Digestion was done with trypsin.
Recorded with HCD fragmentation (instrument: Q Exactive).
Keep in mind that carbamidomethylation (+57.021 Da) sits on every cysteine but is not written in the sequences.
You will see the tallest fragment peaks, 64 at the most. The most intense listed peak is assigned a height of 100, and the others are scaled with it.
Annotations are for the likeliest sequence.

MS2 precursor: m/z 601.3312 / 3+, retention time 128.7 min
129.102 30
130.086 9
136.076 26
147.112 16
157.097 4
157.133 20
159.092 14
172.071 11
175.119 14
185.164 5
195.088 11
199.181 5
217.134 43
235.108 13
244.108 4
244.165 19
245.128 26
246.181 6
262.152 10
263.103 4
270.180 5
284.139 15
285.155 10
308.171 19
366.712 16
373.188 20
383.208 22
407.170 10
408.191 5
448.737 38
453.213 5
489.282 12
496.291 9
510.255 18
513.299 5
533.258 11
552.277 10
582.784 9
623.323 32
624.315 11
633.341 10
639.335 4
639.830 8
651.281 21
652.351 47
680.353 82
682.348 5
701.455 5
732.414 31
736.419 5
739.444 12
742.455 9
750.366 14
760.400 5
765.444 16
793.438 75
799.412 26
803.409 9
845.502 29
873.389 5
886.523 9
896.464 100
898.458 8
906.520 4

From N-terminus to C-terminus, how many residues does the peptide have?
Residues: 16.

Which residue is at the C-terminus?
Lysine (K)

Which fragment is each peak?
129.102 y1-H2O
130.086 y1-NH3
136.076 Imm-Y
147.112 y1
159.092 Imm-W
195.088 b2
217.134 internal PF-CO
244.108 internal GW
245.128 internal PF
246.181 y2
308.171 b3
373.188 internal MAIG
407.170 internal YGW
408.191 internal PFY
448.737 y7^2
489.282 y4
680.353 b7
765.444 a8
793.438 b8
799.412 y6
896.464 y7
906.520 b9

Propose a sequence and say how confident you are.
{"GHIMAIGLIPFYGWVK": 0.99}

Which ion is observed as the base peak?
Ion y7 is the peak at m/z 896.464: the last 7 residues (PFYGWVK), charge 1+.